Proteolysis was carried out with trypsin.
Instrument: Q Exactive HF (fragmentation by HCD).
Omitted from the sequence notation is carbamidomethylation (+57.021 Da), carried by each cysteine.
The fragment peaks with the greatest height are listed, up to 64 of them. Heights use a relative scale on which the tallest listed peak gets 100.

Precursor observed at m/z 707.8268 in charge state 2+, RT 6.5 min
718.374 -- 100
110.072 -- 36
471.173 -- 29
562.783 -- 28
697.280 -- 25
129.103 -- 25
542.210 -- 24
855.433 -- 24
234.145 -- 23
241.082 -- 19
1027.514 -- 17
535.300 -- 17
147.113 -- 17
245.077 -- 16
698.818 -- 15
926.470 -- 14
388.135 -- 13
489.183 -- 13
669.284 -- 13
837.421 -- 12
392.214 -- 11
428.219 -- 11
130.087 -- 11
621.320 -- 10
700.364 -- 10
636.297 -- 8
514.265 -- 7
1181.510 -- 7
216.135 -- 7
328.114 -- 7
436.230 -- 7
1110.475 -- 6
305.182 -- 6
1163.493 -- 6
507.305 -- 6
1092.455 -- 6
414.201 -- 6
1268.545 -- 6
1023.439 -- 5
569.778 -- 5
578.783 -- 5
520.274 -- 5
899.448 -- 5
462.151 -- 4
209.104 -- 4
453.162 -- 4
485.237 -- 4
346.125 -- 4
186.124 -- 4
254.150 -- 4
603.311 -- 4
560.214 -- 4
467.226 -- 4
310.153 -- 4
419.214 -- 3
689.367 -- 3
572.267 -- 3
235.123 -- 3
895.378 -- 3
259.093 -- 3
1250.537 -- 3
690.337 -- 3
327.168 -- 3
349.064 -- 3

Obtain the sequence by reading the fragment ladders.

The 2+ precursor at m/z 707.8268 corresponds to a neutral mass of 1413.639 Da.

y series read C-terminus first; origin at water plus a proton (19.018):
y1 147.113: +128.095 = K
y2 234.145: +87.032 = S
y3 305.182: +71.037 = A
y4 392.214: +87.032 = S
y5 520.274: +128.060 = Q
y6 621.320: +101.046 = T
y7 718.374: +97.054 = P
y8 855.433: +137.059 = H
y9 926.470: +71.037 = A
y10 1027.514: +101.044 = T
End of the y ladder to MH+: 387.13 = a stretch that the mass alone does not identify

b ladder from the N-terminus, baseline proton = 1.007:
b2 259.093: +258.086 = perhaps E + E
b3 388.135: +129.042 = E
b4 489.183: +101.048 = T
b6 697.280: +208.097 = a gap that may be A + H (this step gives no order)
b8 895.378: +198.098 = a gap that may be P + T (this step gives no order)
b9 1023.439: +128.061 = Q
b10 1110.475: +87.036 = S
b11 1181.510: +71.035 = A
b12 1268.545: +87.035 = S
Last b ion to whole peptide (MH+, less water): 128.09 = K

Putting the steps together: <gap 258.086>ETAHPTQSASK. This is not a full sequence.

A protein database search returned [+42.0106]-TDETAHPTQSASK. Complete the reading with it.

258.086 Da is [+42.0106]-TD, whose residues add up to 258.085.
The peptide's calculated mass is 1413.637 Da.

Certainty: 99%
Assigned peaks: y(1) +K at 147.113 | y(2) +S at 234.145 | y(3) +A at 305.182 | y(4) +S at 392.214 | y(5) +Q at 520.274 | y(6) +T at 621.320 | y(7) +P at 718.374 | y(8) +H at 855.433 | y(8)^2 at 428.219 | y(9) +A at 926.470 | y(10) +T at 1027.514 | y(10)^2 at 514.265 | y(11)^2 +E at 578.783 | y(12)^2 +D at 636.297 | b(2) +[+42.0106]-TD at 259.093 | b(3) +E at 388.135 | b(4) +T at 489.183 | b(6) +AH at 697.280 | b(8) +PT at 895.378 | b(9) +Q at 1023.439 | b(10) +S at 1110.475 | b(11) +A at 1181.510 | b(12) +S at 1268.545 | y(1)-H2O at 129.103 | y(1)-NH3 at 130.087 | y(2)-H2O at 216.135 | y(6)-H2O at 603.311 | y(7)-H2O at 700.364 | y(8)-H2O at 837.421 | y(8)-H2O^2 at 419.214 | y(11)-H2O^2 at 569.778 | b(2)-H2O at 241.082 | b(4)-H2O at 471.173 | b(5)-H2O at 542.210 | b(10)-H2O at 1092.455 | b(11)-H2O at 1163.493 | b(12)-H2O at 1250.537 | a(6) at 669.284 | parent-H2O^2 at 698.818 | internal-AH at 209.104 | internal-DE at 245.077 | internal-TAH at 310.153 | internal-PTQ at 327.168 | internal-DET-H2O at 328.114 | internal-DET at 346.125 | internal-PTQS at 414.201 | internal-PTQSA at 485.237 | internal-PTQSAS at 572.267 | immonium H at 110.072